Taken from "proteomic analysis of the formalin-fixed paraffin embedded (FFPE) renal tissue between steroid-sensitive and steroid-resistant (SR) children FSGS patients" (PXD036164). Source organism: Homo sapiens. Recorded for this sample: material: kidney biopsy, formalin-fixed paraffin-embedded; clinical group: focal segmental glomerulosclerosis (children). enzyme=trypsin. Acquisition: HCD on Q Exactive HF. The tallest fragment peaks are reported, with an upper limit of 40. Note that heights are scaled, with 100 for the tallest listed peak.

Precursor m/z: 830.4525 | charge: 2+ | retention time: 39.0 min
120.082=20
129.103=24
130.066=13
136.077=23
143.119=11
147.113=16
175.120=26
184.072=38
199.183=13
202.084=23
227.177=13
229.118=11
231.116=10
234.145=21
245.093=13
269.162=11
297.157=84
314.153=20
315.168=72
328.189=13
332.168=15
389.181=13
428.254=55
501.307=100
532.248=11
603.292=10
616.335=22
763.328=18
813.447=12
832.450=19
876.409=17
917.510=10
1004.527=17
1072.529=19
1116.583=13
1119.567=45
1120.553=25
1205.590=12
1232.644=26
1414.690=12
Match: [Carbamidomethyl]-GSLLIDSSTIDPAVSK, probability 0.75
Precursor neutral mass: 1658.890 Da
Peak assignments: {"y1-H2O": 129.103, "y1": 147.113, "b2-H2O": 184.072, "internal LL-CO": 199.183, "b2": 202.084, "internal LL": 227.177, "internal ID": 229.118, "y2": 234.145, "b3-H2O": 297.157, "b3": 315.168, "b4": 428.254, "y5": 501.307, "y6": 616.335, "y8-NH3": 813.447, "y9": 917.510, "y10": 1004.527, "y11": 1119.567, "y12": 1232.644}